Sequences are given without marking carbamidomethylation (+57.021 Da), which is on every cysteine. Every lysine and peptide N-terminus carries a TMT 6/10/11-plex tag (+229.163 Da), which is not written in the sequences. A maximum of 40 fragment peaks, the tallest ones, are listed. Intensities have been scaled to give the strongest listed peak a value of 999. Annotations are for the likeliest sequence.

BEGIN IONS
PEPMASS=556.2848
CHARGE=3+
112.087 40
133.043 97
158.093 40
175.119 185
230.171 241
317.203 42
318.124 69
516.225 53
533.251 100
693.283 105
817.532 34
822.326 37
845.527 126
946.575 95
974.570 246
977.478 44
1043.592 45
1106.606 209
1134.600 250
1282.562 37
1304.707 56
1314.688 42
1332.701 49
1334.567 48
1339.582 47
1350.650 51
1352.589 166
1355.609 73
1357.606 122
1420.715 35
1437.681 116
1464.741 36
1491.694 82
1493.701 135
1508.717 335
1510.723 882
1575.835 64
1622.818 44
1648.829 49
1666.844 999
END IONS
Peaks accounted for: y1 +R at 175.119 | y4 +PTC at 533.251 | y5 +C at 693.283 | y6 +E at 822.326 | y9 +GNK at 1350.650 | b1 +S at 317.203 | b4 +GNK at 845.527 | b5 +E at 974.570 | b6 +C at 1134.600 | b8 +PT at 1332.701 | y1-NH3 at 158.093 | y2-NH3 at 318.124 | y4-NH3 at 516.225 | b8-H2O at 1314.688 | a4 at 817.532 | a5 at 946.575 | a6 at 1106.606 | a8 at 1304.707 | precursor at 1666.844 | R-NH3 immonium at 112.087 | C(cam) immonium at 133.043 | intact tag at 230.171
Interpretation: SGNKECPTCR, probability 99%
Modified residues: only the fixed ones | Monoisotopic mass: 1665.8333 Da | Mass error: -0.4 ppm | Intensity explained: 57% | Bond coverage: 6 of 9 | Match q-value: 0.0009 | Order not fixed by the main ion series: G2-K4, P7-T8

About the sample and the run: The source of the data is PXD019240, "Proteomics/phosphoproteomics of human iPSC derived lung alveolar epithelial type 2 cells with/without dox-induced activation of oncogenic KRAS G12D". Source species: Homo sapiens. Conditions of this sample: strain: iPSC line with NKX2-1 GFP and SFTPC tdTomato reporters; material: iPSC-derived alveolar epithelial type 2 cells; genotype: doxycycline-inducible KRAS G12D in AAVS1; extract: whole proteome; tmt mix: doxycycline vs vehicle. The protein sample was treated with trypsin for digestion. Instrument for these spectra: Q Exactive HF-X. The software merged each recognised isotope cluster into one peak at charge 1.